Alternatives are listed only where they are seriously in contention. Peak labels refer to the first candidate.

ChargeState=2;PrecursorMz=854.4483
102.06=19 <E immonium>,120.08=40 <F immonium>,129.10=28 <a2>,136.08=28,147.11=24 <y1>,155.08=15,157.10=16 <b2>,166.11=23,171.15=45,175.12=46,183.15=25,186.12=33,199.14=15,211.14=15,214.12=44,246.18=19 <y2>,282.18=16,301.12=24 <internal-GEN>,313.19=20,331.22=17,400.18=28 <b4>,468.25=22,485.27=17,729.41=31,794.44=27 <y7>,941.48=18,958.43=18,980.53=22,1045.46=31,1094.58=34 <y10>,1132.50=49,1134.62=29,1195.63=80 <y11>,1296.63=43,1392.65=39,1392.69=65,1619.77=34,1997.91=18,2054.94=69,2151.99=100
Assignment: VGENITNSVNSSFIVK, 99%
Error: -1.1 ppm
Explained intensity: 26%
Cleavages seen: 7 of 15
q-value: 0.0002
Protein: Bilobe protein, conserved (Tb10.6k15.1720, Q38A92)
Residues: 536-551

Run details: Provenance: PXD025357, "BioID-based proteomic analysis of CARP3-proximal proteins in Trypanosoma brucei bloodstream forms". The sample material stems from Trypanosoma brucei. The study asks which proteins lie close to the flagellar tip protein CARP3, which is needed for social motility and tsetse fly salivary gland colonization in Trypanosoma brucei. Sample conditions: material: cells; time: bloodstream form. The protease here was trypsin. Mass spectrometer used: Q Exactive. The software merged each recognised isotope cluster into one peak at charge 1.